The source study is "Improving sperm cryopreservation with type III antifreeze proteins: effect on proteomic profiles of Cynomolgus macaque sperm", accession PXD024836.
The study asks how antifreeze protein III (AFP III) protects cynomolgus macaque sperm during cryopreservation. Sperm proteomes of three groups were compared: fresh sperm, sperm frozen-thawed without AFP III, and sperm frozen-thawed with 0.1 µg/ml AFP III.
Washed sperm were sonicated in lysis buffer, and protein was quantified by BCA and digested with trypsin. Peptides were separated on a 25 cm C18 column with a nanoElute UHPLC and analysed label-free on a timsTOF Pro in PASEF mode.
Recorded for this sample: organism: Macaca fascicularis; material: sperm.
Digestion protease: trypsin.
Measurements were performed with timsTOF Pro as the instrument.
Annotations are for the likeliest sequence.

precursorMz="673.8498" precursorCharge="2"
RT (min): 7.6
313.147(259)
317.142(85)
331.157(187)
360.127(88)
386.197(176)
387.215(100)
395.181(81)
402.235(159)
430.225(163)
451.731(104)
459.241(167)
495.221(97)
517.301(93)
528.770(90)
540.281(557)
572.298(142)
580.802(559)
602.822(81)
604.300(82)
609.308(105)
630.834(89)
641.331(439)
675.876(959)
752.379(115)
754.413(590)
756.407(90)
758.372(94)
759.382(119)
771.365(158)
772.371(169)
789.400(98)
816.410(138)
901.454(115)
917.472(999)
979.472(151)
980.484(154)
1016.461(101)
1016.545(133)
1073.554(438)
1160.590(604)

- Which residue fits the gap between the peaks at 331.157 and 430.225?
  Delta = 99.068; match: valine (V) (residue mass 99.068).

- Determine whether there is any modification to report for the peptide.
  No reportable modification.

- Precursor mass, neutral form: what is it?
  Taking the proton mass 1.00728 off the m/z and then multiplying by 2 gives 1345.685 Da.

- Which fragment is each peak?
  - 313.15: b4-H2O
- 331.16: b4
- 386.20: y3-NH3
- 430.23: b5
- 459.24: y7^2+
- 528.77: y9-NH3^2+
- 540.28: y4
- 572.30: y10-NH3^2+
- 580.80: y10^2+
- 641.33: y5
- 754.41: y6
- 789.40: b8-H2O
- 917.47: y7
- 1016.55: y8
- 1073.55: y9
- 1160.59: y10

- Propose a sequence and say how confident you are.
  SVSGVYLTHQQK [very strong, 99%]